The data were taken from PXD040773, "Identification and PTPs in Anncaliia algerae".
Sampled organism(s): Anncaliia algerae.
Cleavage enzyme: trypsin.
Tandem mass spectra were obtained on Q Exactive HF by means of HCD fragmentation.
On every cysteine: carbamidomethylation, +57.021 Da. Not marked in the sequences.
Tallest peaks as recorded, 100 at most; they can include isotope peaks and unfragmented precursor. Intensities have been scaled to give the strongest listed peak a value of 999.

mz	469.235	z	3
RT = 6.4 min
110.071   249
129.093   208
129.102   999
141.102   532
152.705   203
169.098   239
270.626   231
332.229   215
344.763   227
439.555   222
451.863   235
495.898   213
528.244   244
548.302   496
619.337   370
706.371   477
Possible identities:
#1 APSSQGTASASEGKK, probability 0.90
Monoisotopic mass: 1404.6845 Da
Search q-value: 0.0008
From protein: Core Histone H2A/H2B/H3 domain-containing protein (H312_03115, A0A059EXP7)
Protein positions: 19-33
Protein's organism: Anncaliia algerae
Observed mass: 1404.683 Da
Order not fixed by the main ion series: A1-P2, S3-G6, T7-A8, S11-E12, G13-K15
Peak identities:
332.229 y3
548.302 y5
619.337 y6
706.371 y7
169.098 b2
528.244 b6
129.102 y1-18
141.102 a2